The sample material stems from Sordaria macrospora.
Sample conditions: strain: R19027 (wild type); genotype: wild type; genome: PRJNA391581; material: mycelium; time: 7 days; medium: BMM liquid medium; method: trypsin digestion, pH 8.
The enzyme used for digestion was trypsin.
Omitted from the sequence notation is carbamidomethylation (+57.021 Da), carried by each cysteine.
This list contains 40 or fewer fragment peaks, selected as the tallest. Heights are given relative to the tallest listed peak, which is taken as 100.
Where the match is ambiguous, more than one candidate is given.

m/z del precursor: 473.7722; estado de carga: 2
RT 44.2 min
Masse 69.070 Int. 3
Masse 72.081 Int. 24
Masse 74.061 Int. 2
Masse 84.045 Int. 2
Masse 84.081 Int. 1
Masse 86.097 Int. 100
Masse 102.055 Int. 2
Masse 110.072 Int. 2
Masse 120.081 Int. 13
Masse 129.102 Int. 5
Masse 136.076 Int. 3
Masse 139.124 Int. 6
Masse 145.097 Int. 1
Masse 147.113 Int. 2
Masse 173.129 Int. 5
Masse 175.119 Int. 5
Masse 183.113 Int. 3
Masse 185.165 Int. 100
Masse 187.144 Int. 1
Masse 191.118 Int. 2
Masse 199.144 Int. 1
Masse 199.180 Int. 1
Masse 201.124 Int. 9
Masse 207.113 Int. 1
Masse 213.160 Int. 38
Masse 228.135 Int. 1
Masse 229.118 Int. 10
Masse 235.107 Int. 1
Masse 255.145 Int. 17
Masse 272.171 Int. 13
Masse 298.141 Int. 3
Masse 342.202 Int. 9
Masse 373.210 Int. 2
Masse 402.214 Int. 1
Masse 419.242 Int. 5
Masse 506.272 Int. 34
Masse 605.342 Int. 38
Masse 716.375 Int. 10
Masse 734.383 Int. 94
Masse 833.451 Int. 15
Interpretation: IVEVSFPR (99%)
Modified residues: none
Elemental formula: C44H71N11O12
Calculated mass: 945.5284 Da
Mass error: +1.6 ppm
Intensity explained: 92%
Bond coverage: 7 of 7
Protein match: Importin N-terminal domain-containing protein (SMACR_05388, A0A8S8ZIZ8)
Protein positions: 173-180
Neutral mass: 945.530 Da
Interpreted peaks: 175.12 = y1, 272.17 = y2, 419.24 = y3, 506.27 = y4, 605.34 = y5, 734.38 = y6, 833.45 = y7, 213.16 = b2, 342.20 = b3, 255.15 = y2-NH3, 402.21 = y3-NH3, 716.38 = y6-H2O, 185.17 = a2, 201.12 = internal VE-CO, 207.11 = internal SF-CO, 229.12 = internal VE, 235.11 = internal SF, 72.08 = imm. V, 84.05 = imm. E-H2O, 86.10 = imm. L/I, 102.06 = imm. E, 120.08 = imm. F